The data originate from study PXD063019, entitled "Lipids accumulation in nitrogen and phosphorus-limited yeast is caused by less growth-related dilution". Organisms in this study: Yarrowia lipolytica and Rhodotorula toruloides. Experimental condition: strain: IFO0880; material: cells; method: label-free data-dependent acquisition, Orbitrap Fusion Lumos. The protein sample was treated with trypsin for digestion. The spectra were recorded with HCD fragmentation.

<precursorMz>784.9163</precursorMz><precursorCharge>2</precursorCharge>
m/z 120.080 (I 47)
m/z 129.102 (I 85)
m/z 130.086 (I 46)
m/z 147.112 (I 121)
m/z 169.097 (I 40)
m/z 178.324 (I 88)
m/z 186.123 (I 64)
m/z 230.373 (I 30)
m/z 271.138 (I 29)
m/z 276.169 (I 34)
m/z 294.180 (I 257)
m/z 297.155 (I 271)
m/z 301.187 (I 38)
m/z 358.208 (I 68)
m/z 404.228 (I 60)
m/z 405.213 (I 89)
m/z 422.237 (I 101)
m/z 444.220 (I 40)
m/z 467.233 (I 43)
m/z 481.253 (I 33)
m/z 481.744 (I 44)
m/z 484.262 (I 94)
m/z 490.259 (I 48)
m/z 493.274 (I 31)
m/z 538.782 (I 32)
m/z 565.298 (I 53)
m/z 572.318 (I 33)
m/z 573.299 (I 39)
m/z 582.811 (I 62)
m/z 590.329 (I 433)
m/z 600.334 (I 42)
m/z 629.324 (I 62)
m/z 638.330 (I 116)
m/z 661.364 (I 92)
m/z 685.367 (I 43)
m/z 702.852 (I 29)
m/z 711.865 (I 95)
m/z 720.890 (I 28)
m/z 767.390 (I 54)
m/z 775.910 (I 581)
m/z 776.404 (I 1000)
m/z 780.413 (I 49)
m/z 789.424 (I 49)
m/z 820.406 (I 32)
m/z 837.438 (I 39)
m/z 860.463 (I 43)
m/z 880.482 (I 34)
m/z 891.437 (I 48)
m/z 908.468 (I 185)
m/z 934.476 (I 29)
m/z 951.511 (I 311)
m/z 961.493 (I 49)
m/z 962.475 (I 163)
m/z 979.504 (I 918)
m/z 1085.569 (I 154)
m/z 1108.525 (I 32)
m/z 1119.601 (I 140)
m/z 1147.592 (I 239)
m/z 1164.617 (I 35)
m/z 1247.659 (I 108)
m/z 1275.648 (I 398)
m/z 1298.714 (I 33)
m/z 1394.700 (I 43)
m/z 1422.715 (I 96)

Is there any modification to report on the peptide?
No, nothing to report.

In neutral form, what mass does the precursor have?
It is 1567.818 Da, since (m/z − 1.00728) × 2 gives that value.

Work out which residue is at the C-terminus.
Residue: lysine (K).

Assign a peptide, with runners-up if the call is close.
QAAGRPGAAGAAPAQFK [0.99]

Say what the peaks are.
776.404 [precursor-NH3++]; 979.504 [b12]; 775.910 [precursor-H2O++]; 590.329 [y5]; 1275.648 [b15]; 951.511 [a12]; 297.155 [internal PAQ]; 294.180 [y2]; 1147.592 [b14]; 908.468 [b11]; 962.475 [b12-NH3]; 1085.569 [y12]; 1119.601 [a14]; 147.112 [y1]; 638.330 [b7]; 1247.659 [a15]; 422.237 [y3]; 1422.715 [b16]; 711.865 [b16++]; 484.262 [b5]; 661.364 [y6]; 405.213 [y3-NH3]; 129.102 [y1-H2O]; 629.324 [b15-H2O++]; 404.228 [y3-H2O]; 565.298 [b14-H2O++]; 780.413 [b9]; 789.424 [y8]; 961.493 [b12-H2O]; 490.259 [b12++]; 891.437 [b11-NH3]; 120.080 [imm. F]; 130.086 [y1-NH3]; 481.744 [b12-NH3++]; 467.233 [b5-NH3]; 860.463 [y9]; 685.367 [y15++]; 444.220 [internal PAQF]; 169.097 [internal AP]; 837.438 [b10]; 573.299 [y5-NH3]; 276.169 [y2-H2O]; 481.253 [b12-H2O++]; 1298.714 [y14]; 820.406 [b10-NH3]; 538.782 [b13++]; 493.274 [y4]; 702.852 [b16-H2O++]; 271.138 [b3]; 720.890 [y16++]

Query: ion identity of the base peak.
mz=776.404; ion=precursor-NH3++; description=the whole peptide after loss of ammonia

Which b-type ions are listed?
b3, b5, b7, b9, b10, b11, b12, b13, b14, b15 and b16.